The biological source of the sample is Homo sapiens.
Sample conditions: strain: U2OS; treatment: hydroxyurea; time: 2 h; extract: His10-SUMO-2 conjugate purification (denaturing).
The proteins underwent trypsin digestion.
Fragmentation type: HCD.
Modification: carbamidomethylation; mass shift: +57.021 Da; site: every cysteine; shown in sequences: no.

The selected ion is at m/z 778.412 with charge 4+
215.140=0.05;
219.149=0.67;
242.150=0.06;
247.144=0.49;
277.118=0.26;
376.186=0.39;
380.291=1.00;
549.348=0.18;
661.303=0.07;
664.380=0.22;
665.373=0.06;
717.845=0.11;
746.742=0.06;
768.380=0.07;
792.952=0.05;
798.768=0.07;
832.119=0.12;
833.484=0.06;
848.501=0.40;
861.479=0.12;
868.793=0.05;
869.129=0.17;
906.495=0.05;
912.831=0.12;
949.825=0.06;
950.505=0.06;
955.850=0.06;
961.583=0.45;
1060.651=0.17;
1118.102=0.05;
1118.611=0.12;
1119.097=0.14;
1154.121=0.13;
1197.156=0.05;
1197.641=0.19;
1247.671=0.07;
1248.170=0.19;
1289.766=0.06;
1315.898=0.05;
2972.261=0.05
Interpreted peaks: a2 at 219.149, b2 at 247.144, y8 at 961.583, y7 at 848.501, b3 at 376.186, FE internal at 277.118, y5 at 664.380, y22++ M+1 at 1248.170, y4 at 549.348, y9 at 1060.651, y19++ M+1 at 1118.611, y22+++ at 832.119, y22++ at 1247.671, LQ internal at 242.150, y19++ at 1118.102, y21++ at 1197.156
Best candidate: VFELQTSACQILHGHTDIVLALDVFRK
Conf.: good, 90%
PTMs: only the fixed ones; Elemental formula: C140H224N38O40S; Calculated monoisotopic mass: 3109.6383 Da; Species: Homo sapiens; Precursor neutral mass: 3109.619 Da; Residues the ladder does not order: V1-F2, L4-Q5, S7-A8, C9-I18, A21-L22, V24-K27